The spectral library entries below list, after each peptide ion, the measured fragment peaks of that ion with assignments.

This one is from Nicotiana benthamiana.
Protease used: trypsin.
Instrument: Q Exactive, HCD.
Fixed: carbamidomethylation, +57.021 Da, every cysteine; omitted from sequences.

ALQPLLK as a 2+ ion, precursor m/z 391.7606
- (157.1335, 76) a2
- (158.0922, 9)
- (169.1336, 17)
- (173.1277, 5)
- (175.1190, 29)
- (183.1492, 11)
- (185.1284, 18) b2
- (191.1178, 27)
- (196.1445, 29)
- (197.1286, 29)
- (199.1800, 4)
- (201.1229, 4)
- (208.1085, 6)
- (211.1441, 22)
- (214.1549, 30)
- (217.0969, 4)
- (219.1129, 8)
- (224.1386, 10)
- (225.1234, 4)
- (226.1189, 4)
- (234.1235, 12)
- (242.1499, 12)
- (243.1459, 4)
- (246.1804, 4)
- (249.1237, 6)
- (249.1590, 4)
- (255.1482, 5)
- (260.1967, 29) y2
- (271.1761, 26)
- (272.1757, 7)
- (289.1616, 10)
- (290.6938, 11)
- (294.1810, 8)
- (303.1778, 5)
- (322.1766, 5)
- (324.2275, 11) internal PLL
- (339.2029, 5) internal LQP
- (345.2240, 21)
- (359.2157, 5)
- (369.1993, 5)
- (373.2816, 11) y3
- (374.6740, 5)
- (382.7421, 4)
- (407.2620, 6)
- (434.2763, 5)
- (436.2295, 20)
- (444.2933, 16)
- (450.2452, 15)
- (452.2820, 6)
- (470.3334, 61) y4
- (482.2812, 5)
- (485.2836, 18)
- (521.2830, 19)
- (523.3314, 4)
- (524.3214, 5)
- (541.3456, 100)
- (547.2610, 6)
- (565.2729, 33)
- (580.3815, 33)
- (581.3669, 58) y5-17
- (598.3904, 12) y5
- (617.3660, 5)
- (668.3787, 12)
- (678.3306, 5)
Certainty: 0.98